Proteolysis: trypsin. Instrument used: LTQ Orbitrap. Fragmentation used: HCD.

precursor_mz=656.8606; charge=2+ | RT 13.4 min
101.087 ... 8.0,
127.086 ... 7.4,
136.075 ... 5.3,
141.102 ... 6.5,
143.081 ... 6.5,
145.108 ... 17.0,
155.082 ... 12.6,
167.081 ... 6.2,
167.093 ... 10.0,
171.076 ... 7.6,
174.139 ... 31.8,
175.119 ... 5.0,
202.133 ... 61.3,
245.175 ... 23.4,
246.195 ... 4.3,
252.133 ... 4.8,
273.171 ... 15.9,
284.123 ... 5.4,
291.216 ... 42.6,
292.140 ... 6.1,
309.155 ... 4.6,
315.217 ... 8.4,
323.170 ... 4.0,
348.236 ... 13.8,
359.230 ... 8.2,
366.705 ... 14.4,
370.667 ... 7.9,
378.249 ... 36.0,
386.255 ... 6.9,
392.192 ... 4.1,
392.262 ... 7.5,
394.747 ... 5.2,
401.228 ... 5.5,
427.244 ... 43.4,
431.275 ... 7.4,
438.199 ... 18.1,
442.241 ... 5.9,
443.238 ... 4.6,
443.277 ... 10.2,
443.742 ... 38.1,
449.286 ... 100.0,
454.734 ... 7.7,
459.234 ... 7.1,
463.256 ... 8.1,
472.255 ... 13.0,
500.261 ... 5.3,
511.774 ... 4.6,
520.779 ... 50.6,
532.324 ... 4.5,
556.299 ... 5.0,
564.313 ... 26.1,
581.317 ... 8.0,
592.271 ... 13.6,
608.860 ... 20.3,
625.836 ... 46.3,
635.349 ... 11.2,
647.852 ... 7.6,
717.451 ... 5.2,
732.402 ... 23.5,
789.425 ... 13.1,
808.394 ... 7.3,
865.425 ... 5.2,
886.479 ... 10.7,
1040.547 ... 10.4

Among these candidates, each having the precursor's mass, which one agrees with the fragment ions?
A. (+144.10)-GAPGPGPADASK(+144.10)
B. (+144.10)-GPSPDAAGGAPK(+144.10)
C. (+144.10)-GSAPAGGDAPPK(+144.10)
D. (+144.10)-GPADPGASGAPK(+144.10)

The peptide is (+144.10)-GAPGPGPADASK(+144.10) (A). Ion types: b and y; matched: 18 for A, 3 for B, 3 for C and 4 for D.

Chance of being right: 0.99
Fragment assignments:
291.22 → y1 +K(+144.10)
378.25 → y2 +S
449.29 → y3 +A
564.31 → y4 +D
635.35 → y5 +A
732.40 → y6 +P
366.71 → y6++
789.43 → y7 +G
886.48 → y8 +P
443.74 → y8++
472.26 → y9++ +G
1040.55 → y10 +P
520.78 → y10++
556.30 → y11++ +A
202.13 → b1 +(+144.10)-G
273.17 → b2 +A
427.24 → b4 +PG
581.32 → b6 +PG
431.28 → y3-H2O
511.77 → y10-H2O++
174.14 → a1
245.18 → a2
647.85 → parent-H2O++
127.09 → PG-CO internal
155.08 → PG internal
252.13 → PGP internal
284.12 → PAD internal
309.16 → PGPG internal
323.17 → APGP internal
438.20 → PGPAD internal
145.11 → whole tag